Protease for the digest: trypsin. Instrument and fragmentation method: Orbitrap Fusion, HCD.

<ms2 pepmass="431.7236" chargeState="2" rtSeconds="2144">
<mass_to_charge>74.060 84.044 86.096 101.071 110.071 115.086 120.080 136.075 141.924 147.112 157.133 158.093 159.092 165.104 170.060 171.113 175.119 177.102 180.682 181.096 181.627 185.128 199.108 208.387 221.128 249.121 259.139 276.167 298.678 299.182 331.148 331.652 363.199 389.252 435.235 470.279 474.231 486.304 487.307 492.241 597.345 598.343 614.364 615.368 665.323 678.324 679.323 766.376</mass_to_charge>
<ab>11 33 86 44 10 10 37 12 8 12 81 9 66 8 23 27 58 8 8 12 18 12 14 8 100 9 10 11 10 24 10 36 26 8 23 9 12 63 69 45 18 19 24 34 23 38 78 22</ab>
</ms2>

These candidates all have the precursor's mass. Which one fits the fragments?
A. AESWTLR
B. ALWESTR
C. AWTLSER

Option: B; peptide: ALWESTR.

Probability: 99%
Annotation: y1+ at 175.119, y2+ at 276.167, y3+ at 363.199, y4+ at 492.241, y5+ at 678.324, b2+ at 185.128, y1-NH3+ at 158.093, y2-NH3+ at 259.139, y4-H2O+ at 474.231, y5-NH3++ at 331.148, a2+ at 157.133, immonium T at 74.060, immonium E-H2O at 84.044, immonium L/I at 86.096, immonium W at 159.092